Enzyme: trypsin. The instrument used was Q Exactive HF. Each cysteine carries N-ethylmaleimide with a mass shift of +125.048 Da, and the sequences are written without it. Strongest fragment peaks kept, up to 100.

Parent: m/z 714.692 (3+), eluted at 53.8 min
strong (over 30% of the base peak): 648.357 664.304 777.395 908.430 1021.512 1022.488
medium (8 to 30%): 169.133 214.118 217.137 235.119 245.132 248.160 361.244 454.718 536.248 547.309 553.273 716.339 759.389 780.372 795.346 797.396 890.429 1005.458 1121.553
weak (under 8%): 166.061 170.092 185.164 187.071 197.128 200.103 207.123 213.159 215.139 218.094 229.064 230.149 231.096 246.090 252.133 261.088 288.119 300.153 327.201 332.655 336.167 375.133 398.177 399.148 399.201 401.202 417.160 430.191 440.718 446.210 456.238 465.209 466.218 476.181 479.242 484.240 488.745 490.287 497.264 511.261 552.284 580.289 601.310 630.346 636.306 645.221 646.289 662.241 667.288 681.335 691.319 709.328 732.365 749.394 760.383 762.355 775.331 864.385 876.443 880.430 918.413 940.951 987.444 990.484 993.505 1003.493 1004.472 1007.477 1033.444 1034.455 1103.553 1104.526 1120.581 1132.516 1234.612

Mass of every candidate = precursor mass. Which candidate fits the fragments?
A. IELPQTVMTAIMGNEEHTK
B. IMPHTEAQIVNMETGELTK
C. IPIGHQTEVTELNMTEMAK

Option B, IMPHTEAQIVNMETGELTK. Series b and y, matched ions: 1 for A, 19 for B and 1 for C.

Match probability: 0.99
Annotation:
185.164 int IV-CO
187.071 int GE
197.128 int LT-H2O
200.103 int AQ
207.123 int PH-CO
213.159 int IV
214.118 int VN
215.139 int LT
217.137 a2
218.094 int NM-CO
230.149 y2-H2O
231.096 int TE
235.119 int PH
245.132 b2
246.090 int NM
248.160 y2
261.088 int ME
288.119 int ETG
300.153 int GEL
327.201 int IVN
336.167 int PHT
361.244 y3
375.133 int NME
401.202 int TGEL
417.160 int ETGE
430.191 int TEAQ
446.210 b8-NH3(2+)
454.718 b8(2+)
465.209 int PHTE
476.181 int NMET
479.242 b4
490.287 y4
511.261 b9(2+)
536.248 int PHTEA
547.309 y5
552.284 b10-NH3(2+)
580.289 b5
630.346 y6-H2O
648.357 y6
664.304 int PHTEAQ
681.335 a6
691.319 b6-H2O
709.328 b6
759.389 y7-H2O
760.383 y7-NH3
762.355 b7-H2O
777.395 y7
780.372 b7
880.430 a8
890.429 b8-H2O
908.430 b8
940.951 y17-NH3(2+)
1003.493 b9-H2O
1004.472 b9-NH3
1005.458 y9-NH3
1021.512 b9
1022.488 y9
1103.553 b10-NH3
1104.526 y10-NH3
1120.581 b10
1121.553 y10
1234.612 b11